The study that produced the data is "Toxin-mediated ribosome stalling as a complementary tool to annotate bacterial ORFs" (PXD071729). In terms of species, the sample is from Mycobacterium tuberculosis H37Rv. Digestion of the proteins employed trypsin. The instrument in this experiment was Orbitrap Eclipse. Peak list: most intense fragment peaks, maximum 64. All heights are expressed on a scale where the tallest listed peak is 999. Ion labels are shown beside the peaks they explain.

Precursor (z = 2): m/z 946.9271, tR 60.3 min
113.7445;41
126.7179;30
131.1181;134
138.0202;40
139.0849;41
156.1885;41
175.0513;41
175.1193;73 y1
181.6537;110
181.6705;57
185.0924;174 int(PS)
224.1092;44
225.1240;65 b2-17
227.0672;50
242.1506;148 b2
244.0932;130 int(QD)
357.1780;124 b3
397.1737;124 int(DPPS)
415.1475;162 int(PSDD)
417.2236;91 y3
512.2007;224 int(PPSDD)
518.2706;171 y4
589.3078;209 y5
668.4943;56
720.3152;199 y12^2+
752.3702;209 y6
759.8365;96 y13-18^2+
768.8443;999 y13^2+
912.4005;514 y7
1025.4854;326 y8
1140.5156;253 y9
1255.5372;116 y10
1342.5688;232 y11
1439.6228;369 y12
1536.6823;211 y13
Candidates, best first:
1. LQDPPSDDIC[Carbamidomethyl]YATQNR	0.99
Modified residues: carbamidomethylation on C10; Chemical formula: C78H121N23O30S; Calculated monoisotopic mass: 1891.8370 Da; Matched intensity: 88%; Backbone bonds with an ion: 13 of 15; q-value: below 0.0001; Protein match: 4-hydroxy-3-methylbut-2-enyl diphosphate reductase 2 (ispH2, P9WKG1); Protein positions: 210-225; Taxon: Mycobacterium tuberculosis